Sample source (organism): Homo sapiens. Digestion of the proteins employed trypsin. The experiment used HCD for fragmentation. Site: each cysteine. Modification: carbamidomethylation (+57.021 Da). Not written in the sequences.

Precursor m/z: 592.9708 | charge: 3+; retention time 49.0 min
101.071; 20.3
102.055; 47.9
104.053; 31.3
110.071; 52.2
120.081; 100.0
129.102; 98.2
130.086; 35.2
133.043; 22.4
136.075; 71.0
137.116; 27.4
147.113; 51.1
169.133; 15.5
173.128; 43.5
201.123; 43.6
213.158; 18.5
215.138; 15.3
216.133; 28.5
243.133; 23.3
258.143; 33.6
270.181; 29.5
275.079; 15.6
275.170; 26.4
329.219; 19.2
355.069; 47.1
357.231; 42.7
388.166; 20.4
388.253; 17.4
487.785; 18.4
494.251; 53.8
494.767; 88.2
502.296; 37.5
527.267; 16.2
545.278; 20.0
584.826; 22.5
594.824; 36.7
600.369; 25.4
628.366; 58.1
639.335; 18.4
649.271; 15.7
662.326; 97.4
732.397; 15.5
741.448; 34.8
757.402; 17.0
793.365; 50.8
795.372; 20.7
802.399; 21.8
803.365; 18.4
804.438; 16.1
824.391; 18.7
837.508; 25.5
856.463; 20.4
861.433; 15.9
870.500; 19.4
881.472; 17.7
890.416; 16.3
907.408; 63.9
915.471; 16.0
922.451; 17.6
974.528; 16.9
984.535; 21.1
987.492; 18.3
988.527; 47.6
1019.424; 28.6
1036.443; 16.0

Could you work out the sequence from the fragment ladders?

For precursor m/z 592.9708 and charge 3+: neutral mass 1775.891 Da.

Series: y; read from: C-terminus; start: water plus a proton (19.018):
y1 147.113: +128.095 = K
y2 275.170: +128.057 = Q
y3 388.253: +113.083 = L/I
y4 502.296: +114.043 = N
y5 662.326: +160.030 = C(+57.02)
y6 793.365: +131.039 = M
y7 907.408: +114.043 = N
y8 1036.443: +129.035 = E
Between the last y ion and the whole peptide (MH+): 740.45 = an unresolved gap

Start at 1.007 (a proton) and follow the b series from the N-terminus:
b2 201.123: +200.116 = maybe L/I + S, or T + V; order not shown
b3 329.219: +128.096 = K
b? 628.366: +299.147 = maybe L/I + W; order not shown
b? 741.448: +113.082 = L/I
b? 984.535: +243.087 = maybe D + Q, or E + N, or G + W; order not shown

These singly charged ions give only part of the sequence: <gap 200.116>K<gap 299.147>LENMCNLQK. Each L may be isoleucine.

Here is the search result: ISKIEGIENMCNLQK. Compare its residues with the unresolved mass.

- IS: calculated 200.116, observed 200.116
- IEG: calculated 299.148, observed 299.147
The whole peptide comes to 1775.891 Da, against 1775.891 measured.

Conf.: 99%
Marked peaks: {"129.10": "y_1-H2O", "662.33": "y_5", "907.41": "y_7", "628.37": "b_6", "147.11": "y_1", "793.37": "y_6", "102.06": "immonium E", "201.12": "b_2", "173.13": "a_2", "502.30": "y_4", "130.09": "y_1-NH3", "741.45": "b_7", "258.14": "y_2-NH3", "104.05": "immonium M", "1019.42": "y_8-NH3", "275.17": "y_2", "600.37": "a_6", "133.04": "immonium C(cam)", "984.54": "b_9", "388.17": "internal CNL", "101.07": "immonium Q", "329.22": "b_3", "388.25": "y_3", "1036.44": "y_8"}